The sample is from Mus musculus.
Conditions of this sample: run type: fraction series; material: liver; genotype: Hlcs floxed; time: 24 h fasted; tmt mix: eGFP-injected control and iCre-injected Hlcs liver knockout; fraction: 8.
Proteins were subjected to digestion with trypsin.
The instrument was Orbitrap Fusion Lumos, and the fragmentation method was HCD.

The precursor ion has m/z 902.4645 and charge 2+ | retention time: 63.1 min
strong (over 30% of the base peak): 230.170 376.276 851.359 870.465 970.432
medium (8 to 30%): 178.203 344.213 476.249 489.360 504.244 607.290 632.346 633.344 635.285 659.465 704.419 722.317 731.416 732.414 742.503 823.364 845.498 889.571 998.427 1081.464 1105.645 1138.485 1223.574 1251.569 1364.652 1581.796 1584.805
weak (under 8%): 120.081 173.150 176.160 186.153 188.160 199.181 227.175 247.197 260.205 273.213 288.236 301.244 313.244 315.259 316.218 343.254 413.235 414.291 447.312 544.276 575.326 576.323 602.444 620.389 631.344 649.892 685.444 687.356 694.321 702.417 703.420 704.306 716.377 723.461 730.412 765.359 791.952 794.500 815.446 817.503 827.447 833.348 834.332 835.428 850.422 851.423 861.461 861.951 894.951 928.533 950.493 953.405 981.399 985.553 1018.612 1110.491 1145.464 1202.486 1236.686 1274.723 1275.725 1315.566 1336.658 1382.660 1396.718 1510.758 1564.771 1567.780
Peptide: (tmt)-NC(cam)MSEFM(ox)GLIK(tmt)
Reliability: 99%
Alternative assignments: none
Elemental formula: C72[13C]8H132N16[15N]2O22S3
Bonds covered: 10 of 10
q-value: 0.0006
Protein match: Homogentisate 1,2-dioxygenase (Hgd, O09173)
Taxon: Mus musculus
Residues the ladder does not order: none
Explained peaks: 120.08 imm(F), 230.17 whole tag, 316.22 a1, 344.21 b1, 376.28 y1, 476.25 a2, 489.36 y2, 504.24 b2, 576.32 y8-H2O 2+, 602.44 y3, 607.29 a3, 635.29 b3, 659.47 y4, 694.32 a4, 704.31 b4-H2O, 722.32 b4, 742.50 y5-CH4SO, 823.36 a5, 833.35 b5-H2O, 834.33 b5-NH3, 851.36 b5, 870.47 parent-CH4SO 2+, 889.57 y6-CH4SO, 970.43 a6, 981.40 b6-NH3, 998.43 b6, 1018.61 y7-CH4SO, 1081.46 b7-CH4SO, 1105.65 y8-CH4SO, 1138.49 b8-CH4SO, 1145.46 b7, 1202.49 b8, 1236.69 y9-CH4SO, 1251.57 b9-CH4SO, 1315.57 b9, 1364.65 b10-CH4SO, 1396.72 y10-CH4SO